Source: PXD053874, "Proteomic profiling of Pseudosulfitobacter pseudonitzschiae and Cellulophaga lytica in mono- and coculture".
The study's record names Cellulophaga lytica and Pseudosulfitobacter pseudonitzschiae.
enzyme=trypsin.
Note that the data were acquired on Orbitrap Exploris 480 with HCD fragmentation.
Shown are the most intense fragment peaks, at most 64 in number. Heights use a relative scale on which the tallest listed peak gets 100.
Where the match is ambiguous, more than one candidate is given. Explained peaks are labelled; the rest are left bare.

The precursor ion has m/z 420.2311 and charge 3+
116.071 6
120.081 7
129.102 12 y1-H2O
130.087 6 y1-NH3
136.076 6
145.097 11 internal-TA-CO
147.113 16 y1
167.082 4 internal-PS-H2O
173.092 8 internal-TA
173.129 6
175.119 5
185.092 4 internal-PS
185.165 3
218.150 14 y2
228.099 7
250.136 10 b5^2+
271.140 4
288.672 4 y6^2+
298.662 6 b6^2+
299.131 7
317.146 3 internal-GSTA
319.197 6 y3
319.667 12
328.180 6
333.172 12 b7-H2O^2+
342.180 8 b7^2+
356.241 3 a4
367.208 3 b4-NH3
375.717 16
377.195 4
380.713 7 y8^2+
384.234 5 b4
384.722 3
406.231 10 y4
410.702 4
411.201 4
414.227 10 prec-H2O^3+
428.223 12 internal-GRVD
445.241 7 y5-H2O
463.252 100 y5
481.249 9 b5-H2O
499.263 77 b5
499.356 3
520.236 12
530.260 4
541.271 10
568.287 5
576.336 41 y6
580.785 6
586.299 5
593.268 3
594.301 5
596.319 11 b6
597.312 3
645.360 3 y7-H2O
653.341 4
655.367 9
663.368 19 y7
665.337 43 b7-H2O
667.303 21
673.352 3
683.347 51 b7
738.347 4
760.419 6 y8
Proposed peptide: AGRVDPSLGSTAK [99%]
PTMs: none; Cleavages seen: 9 of 12; Precursor neutral mass: 1257.671 Da; Order not shown by the fragments: A1-V4